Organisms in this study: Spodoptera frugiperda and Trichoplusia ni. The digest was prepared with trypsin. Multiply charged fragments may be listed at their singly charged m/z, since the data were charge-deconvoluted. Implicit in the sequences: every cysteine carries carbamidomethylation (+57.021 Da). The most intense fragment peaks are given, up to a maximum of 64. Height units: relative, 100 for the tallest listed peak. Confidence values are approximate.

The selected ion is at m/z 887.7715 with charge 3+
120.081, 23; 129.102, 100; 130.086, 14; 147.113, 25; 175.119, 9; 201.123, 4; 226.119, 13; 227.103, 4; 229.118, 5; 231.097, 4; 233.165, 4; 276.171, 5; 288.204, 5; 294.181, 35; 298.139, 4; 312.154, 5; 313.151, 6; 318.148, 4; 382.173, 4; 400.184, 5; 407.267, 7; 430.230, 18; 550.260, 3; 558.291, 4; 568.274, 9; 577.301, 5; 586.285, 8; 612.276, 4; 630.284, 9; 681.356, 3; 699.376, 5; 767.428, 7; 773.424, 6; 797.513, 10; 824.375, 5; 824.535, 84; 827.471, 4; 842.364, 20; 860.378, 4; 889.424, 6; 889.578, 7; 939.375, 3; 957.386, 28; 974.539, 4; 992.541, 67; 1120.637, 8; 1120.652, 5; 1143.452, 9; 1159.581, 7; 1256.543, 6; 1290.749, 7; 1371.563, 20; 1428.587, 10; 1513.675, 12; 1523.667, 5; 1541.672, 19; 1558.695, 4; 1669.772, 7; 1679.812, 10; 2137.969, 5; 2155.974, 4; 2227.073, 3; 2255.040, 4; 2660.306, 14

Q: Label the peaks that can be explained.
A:
| m/z | ion |
|---|---|
| 129.102 | y1-H2O |
| 992.541 | y9 |
| 294.181 | y2 |
| 957.386 | b8 |
| 147.113 | y1 |
| 120.081 | imm. F |
| 842.364 | b7 |
| 1371.563 | b12 |
| 1541.672 | b14 |
| 130.086 | y1-NH3 |
| 226.119 | int(PQ) |
| 1513.675 | a14 |
| 1428.587 | b13 |
| 630.284 | b5 |
| 1143.452 | b10 |
| 1120.637 | y10 |
| 586.285 | int(PQSSSV) |
| 407.267 | y3 |
| 1669.772 | b15 |
| 767.428 | y7 |
| 1290.749 | y12 |
| 313.151 | int(PQS) |
| 1256.543 | b11 |
| 1523.667 | b14-H2O |
| 2137.969 | b20-H2O |
| 229.118 | int(LD) |
| 276.171 | y2-H2O |
| 400.184 | int(PQSS) |
| 201.123 | int(LD-CO) |
| 2155.974 | b20 |
| 2255.040 | b21 |
| 231.097 | a2 |
| 974.539 | y9-H2O |
| 612.276 | b5-H2O |
| 939.375 | b8-H2O |

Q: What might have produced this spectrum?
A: EESQRPDDGELDGLKPQSSSVIFK
Confidence in the match: 99%

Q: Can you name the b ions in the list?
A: b5, b7, b8, b10, b11, b12, b13, b14, b15, b20 and b21.

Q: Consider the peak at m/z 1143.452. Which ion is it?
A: Ion: b10. m/z: 1143.452. Corresponds to the first 10 residues (EESQRPDDGE), charge 1+.

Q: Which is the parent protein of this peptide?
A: Eukaryotic translation initiation factor 3 subunit G (LOC118281627, A0A9R0DK98, Spodoptera frugiperda), residues 104 to 127 (other genes whose proteins hold it: 2).

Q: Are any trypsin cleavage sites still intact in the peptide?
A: No missed cleavages.